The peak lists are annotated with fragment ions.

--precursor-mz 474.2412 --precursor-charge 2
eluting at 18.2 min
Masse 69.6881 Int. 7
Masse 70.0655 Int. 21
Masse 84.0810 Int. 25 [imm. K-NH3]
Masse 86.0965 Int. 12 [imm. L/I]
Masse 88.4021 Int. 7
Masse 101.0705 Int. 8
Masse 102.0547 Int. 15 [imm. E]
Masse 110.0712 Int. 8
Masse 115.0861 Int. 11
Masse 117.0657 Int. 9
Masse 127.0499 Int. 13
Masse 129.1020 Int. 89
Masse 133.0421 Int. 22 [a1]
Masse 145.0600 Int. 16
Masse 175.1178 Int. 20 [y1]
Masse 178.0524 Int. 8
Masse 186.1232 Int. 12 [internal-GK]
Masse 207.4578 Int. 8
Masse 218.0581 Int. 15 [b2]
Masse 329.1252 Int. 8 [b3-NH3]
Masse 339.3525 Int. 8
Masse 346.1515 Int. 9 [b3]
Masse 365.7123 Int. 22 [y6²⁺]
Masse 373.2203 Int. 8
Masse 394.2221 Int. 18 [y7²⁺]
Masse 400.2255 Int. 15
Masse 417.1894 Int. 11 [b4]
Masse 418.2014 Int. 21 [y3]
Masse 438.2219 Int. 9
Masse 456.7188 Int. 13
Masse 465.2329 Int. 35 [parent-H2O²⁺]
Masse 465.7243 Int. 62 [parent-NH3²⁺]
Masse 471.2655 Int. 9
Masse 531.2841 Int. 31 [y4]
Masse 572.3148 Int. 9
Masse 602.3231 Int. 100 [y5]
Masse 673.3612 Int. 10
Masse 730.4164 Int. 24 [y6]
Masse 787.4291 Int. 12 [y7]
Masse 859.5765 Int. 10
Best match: C[Carbamidomethyl]GKALNER, high, 99%
Molecular formula: C37H66N14O13S
Theoretical neutral mass: 946.4654 Da
Intensity explained: 62%
Bond coverage: 6 of 7
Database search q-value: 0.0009
Protein match: Glucose-6-phosphate 1-dehydrogenase (G6PD, P11413)
Residues whose order the peaks leave open: N6-E7

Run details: The biological source of the sample is Homo sapiens. Digest: trypsin. Instrument: Q Exactive (fragmentation by HCD).